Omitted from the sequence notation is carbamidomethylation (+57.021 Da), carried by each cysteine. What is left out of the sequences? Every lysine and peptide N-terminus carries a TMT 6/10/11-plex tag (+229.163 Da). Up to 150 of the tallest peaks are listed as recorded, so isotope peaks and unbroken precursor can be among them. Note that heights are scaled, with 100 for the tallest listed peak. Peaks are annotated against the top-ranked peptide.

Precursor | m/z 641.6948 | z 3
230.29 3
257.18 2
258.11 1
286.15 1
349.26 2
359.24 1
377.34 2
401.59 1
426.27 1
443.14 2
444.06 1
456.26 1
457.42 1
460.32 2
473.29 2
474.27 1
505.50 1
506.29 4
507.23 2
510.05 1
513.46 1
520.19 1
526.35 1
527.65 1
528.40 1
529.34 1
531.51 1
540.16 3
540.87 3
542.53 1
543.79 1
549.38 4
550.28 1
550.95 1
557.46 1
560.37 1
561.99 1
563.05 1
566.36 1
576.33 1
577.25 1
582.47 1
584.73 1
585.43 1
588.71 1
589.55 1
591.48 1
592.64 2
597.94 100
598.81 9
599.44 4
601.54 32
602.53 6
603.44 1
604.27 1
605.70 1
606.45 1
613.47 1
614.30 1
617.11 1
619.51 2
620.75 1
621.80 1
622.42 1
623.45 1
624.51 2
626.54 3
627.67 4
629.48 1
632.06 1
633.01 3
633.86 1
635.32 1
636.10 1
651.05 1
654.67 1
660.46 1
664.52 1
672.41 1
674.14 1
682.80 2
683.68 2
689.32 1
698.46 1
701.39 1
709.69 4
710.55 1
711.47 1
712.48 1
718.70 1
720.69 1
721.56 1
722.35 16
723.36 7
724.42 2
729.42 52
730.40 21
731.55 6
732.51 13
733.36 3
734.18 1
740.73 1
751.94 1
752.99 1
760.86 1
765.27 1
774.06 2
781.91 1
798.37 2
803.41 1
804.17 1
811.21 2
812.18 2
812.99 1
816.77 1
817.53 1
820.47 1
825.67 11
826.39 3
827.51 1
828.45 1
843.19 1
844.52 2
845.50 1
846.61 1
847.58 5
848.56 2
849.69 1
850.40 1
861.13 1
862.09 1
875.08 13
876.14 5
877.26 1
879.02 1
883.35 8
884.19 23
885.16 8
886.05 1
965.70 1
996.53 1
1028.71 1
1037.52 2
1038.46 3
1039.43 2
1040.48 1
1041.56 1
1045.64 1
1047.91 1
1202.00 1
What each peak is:
y6: 729.42
y8 2+ +KN[Deamidated]: 601.54
y10 2+ +TD: 709.69
y11 2+ +E: 774.06
b2 +FE: 506.29
b4 +TD: 722.35
b6 2+ +KN[Deamidated]: 597.94
b7 2+ +G: 626.54
b9 2+ +LV: 732.51
b10 2+ +W: 825.67
b11 2+ +V: 875.08
b2 isotope: 507.23
b4 isotope: 723.36
y6 isotope: 730.40
Putative IDs:
1. FETDKN[Deamidated]GLVWVR (99%)
Mass error: -2.2 ppm; Bonds covered: 8 of 11; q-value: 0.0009; Order not shown by the fragments: T3-D4, K5-N6, L8-V9

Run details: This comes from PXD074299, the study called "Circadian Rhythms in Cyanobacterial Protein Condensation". The analysed material came from Synechococcus elongatus PCC 7942 = FACHB-805. Sample conditions: strain: PCC 7942; time: dawn; extract: soluble supernatant fraction. Proteolytic enzyme: trypsin. Recorded with CID fragmentation (instrument: Orbitrap Fusion Lumos). Fragments were measured at unit resolution, so match them within 0.5 m/z.